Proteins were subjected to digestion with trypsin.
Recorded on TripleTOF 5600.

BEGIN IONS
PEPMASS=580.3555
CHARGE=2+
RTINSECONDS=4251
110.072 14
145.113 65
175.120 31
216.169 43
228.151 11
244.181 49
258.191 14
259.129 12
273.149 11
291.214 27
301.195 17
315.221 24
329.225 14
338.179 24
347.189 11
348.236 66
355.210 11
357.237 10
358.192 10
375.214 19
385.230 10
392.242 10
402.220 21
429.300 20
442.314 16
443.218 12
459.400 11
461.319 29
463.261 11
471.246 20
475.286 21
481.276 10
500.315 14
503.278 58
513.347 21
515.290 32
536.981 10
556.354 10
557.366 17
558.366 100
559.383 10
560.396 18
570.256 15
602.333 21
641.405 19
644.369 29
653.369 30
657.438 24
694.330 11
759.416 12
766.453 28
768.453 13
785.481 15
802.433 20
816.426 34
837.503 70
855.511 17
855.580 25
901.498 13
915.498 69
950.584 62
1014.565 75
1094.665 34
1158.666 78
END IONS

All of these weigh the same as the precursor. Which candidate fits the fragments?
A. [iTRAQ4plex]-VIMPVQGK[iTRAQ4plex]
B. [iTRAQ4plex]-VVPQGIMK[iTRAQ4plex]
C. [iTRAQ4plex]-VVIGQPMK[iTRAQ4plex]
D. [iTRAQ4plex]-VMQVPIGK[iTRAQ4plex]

D; [iTRAQ4plex]-VMQVPIGK[iTRAQ4plex]. Number of matched b and y ions: 3 for A, 2 for B, 4 for C and 9 for D.

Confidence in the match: 0.99
Matched peaks:
244.181: b1
291.214: y1
329.225: y5++
348.236: y2
375.214: b2
461.319: y3
475.286: a3
503.278: b3
558.366: y4
657.438: y5